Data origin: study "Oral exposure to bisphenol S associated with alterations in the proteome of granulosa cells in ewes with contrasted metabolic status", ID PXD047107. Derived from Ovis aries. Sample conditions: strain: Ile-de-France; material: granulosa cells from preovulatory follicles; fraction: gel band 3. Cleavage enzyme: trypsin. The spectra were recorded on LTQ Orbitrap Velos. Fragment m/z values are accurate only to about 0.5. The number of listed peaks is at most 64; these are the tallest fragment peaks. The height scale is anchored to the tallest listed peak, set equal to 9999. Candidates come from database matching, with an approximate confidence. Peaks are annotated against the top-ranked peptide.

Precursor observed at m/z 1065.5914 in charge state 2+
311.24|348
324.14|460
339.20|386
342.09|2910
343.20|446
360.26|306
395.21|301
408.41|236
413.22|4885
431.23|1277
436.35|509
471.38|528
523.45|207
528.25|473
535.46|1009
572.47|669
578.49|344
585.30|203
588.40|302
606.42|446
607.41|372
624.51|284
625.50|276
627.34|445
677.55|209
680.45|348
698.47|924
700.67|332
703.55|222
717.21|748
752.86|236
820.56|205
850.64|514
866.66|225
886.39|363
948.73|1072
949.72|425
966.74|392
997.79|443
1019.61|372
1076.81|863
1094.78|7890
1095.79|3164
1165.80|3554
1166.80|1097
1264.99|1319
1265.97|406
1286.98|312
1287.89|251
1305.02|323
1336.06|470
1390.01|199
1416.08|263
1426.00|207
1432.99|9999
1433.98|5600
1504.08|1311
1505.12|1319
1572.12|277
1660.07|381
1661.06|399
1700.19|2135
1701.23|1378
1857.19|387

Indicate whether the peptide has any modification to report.
Yes. Present: acetylation on the N-terminus.

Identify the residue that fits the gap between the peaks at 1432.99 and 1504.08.
Gap: 71.09 | Match: alanine (A) | Residue mass: 71.04

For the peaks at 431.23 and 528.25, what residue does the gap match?
With a residue mass of 97.05, proline (P) matches the gap of 97.02.

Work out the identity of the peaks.
471.38 y4; 572.47 y5 +T; 700.67 y6 +K; 997.79 y9 +PAE; 1094.78 y10 +P; 1165.80 y11 +A; 1264.99 y12 +V; 1336.06 y13 +A; 1432.99 y14 +P; 717.21 y14++; 1504.08 y15 +A; 752.86 y15++; 1700.19 y17 +PV; 850.64 y17++; 886.39 y18++ +A; 360.26 b3 +(ac)-SET; 431.23 b4 +A; 528.25 b5 +P; 627.34 b6 +V; 698.47 b7 +A; 866.66 b9 +PA; 1660.07 b17; 1076.81 y10-H2O; 1416.08 y14-NH3; 342.09 b3-H2O; 413.22 b4-H2O; 680.45 b7-H2O; 1095.79 y10 iso1; 1166.80 y11 iso1; 1265.97 y12 iso1; 1433.98 y14 iso1; 1505.12 y15 iso1; 1661.06 b17 iso1; 1701.23 y17 iso1

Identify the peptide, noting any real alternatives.
- (ac)-SETAPVAPAVAPPAEKTPVKK (near certain)

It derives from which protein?
H1.2 linker histone, cluster member (H1-2, A0AC11B3Q2), residues 2 to 22; number of other genes with the same peptide: 1.

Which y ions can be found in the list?
y4, y5, y6, y9, y10, y11, y12, y13, y14, y15, y17 and y18.

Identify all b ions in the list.
b3, b4, b5, b6, b7, b9 and b17.